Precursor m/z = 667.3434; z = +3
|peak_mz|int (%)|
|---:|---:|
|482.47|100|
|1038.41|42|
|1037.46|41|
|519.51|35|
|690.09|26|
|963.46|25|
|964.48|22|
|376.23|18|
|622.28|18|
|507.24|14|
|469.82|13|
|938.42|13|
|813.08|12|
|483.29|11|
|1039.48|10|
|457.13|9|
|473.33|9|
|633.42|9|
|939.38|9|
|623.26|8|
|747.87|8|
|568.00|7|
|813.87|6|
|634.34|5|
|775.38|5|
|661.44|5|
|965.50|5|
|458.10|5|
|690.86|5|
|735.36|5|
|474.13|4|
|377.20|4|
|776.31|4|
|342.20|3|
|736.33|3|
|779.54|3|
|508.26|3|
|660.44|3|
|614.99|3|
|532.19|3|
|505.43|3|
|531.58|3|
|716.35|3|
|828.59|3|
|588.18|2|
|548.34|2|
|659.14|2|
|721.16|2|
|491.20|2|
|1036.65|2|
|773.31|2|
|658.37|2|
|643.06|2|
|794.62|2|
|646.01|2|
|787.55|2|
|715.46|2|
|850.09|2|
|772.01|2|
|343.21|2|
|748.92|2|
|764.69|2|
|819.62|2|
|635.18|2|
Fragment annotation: 376.23 y1 | 507.24 y2 | 622.28 y3 | 735.36 y4 | 963.46 y6 | 482.47 y6 2+ | 828.59 y12 2+ | 660.44 b4 | 775.38 b5 | 938.42 b6 | 469.82 b6 2+ | 1037.46 b7 | 519.51 b7 2+ | 633.42 b9 2+ | 690.09 b10 2+ | 813.08 b12 2+ | 473.33 y6-H2O 2+ | 457.13 b2-NH3 | 377.20 y1 iso1 | 508.26 y2 iso1 | 623.26 y3 iso1 | 939.38 b6 iso1
Best match: [TMT6plex]-DESVDYVPMLDMK[TMT6plex], near certain
Mods: a TMT 6/10/11-plex tag on the N-terminus and a TMT 6/10/11-plex tag on K13; Precursor error: +1.8 ppm; Matched intensity: 65%; Bond coverage: 9 of 12; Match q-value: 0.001; Source protein: Platelet-derived growth factor receptor beta (PDGFRB, P09619); Protein's organism: Homo sapiens; Neutral mass: 1999.008 Da; Order not shown by the fragments: E2-V4, P8-M9

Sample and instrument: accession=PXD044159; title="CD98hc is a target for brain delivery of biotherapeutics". Source organism: Homo sapiens. Cleaved with trypsin. Setup: Orbitrap Fusion, CID. Expect fragment mass errors of up to 0.5 m/z.